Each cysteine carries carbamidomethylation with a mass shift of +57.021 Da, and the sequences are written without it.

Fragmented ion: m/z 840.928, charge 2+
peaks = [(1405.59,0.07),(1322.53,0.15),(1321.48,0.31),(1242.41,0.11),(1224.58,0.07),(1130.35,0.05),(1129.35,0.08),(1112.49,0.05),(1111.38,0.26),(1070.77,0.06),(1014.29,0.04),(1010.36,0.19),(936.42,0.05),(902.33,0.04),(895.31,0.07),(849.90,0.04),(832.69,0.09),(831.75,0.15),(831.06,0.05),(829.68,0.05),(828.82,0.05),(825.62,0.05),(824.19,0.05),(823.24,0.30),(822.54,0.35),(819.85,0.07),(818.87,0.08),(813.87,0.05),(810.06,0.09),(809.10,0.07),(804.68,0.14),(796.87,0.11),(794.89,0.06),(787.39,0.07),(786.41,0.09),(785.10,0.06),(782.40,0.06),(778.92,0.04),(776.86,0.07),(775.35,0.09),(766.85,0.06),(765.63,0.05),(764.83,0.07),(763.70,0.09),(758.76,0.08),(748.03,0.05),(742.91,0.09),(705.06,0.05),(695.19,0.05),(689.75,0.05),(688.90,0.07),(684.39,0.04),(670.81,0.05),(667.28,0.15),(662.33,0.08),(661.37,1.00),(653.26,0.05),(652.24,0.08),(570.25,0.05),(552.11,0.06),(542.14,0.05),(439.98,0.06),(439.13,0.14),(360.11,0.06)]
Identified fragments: 667.28 y5+, 895.31 y7+ +DL, 1010.36 y8+ +D, 1111.38 y9+ +T, 1321.48 y11+ +PI, 661.37 y11++, 742.91 y12++ +Y, 360.11 b3+ +[+26.0157]-LGY, 570.25 b5+ +PI, 786.41 b7+ +TD, 1014.29 b9+ +DL, 1129.35 b10+ +D, 1242.41 b11+ +I, 1405.59 b12+ +Y, 542.14 a5+, 439.13 y3+ or b4-H2O+, 831.75 p-H2O++, 1112.49 y9+ isotope, 1130.35 b10+ isotope, 1322.53 y11+ isotope
Plausible peptides: {"[+26.0157]-LGYPITDDLDIYTR": 0.85}
Theoretical neutral mass: 1679.8407 Da
Explained intensity: 49%
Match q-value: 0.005
Taxon: Escherichia coli
Precursor neutral mass: 1679.841 Da
Order not shown by the fragments: L1-G2, P4-I5, D8-L9, T13-R14

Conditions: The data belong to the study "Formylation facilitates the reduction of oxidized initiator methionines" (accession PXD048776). Source organism: Escherichia coli. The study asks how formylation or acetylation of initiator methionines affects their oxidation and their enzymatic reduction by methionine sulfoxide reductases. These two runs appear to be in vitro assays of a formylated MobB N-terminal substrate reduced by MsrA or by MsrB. Sample details: method: C18 nanoLC, Orbitrap Fusion Lumos, positive mode, DDA CID. Peptides were produced with trypsin as the protease. For these spectra the fragmentation method was CID. Fragment tolerance: 0.5 m/z.